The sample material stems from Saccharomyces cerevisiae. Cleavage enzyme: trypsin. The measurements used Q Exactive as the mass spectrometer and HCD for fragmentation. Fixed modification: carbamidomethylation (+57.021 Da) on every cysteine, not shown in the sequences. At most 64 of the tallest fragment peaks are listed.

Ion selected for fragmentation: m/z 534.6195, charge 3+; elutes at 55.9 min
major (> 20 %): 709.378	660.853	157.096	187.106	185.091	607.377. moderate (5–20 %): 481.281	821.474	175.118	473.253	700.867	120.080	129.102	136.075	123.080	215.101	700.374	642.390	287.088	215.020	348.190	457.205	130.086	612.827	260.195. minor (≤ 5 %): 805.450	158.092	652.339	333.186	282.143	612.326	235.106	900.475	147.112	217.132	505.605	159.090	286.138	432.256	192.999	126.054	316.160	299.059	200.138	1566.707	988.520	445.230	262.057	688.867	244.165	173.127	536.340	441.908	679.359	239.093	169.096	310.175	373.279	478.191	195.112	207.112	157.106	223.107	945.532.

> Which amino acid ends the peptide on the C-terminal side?
Arginine, R.

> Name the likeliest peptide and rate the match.
SPPPFDRYPLVGTR (confidence 99%)

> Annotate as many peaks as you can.
175.118	y1
333.186	y3
432.256	y4
642.390	y6
805.450	y7
481.281	y8(2+)
612.326	y10(2+)
660.853	y11(2+)
709.378	y12(2+)
473.253	y12(3+)
505.605	y13(3+)
185.091	b2
282.143	b3
157.106	y1-18
158.092	y1-17
316.160	y3-17
652.339	y11-17(2+)
700.374	y12-18(2+)
700.867	y12-17(2+)
157.096	a2
195.112	int. PP
457.205	int. PPFD
120.080	imm F
136.075	imm Y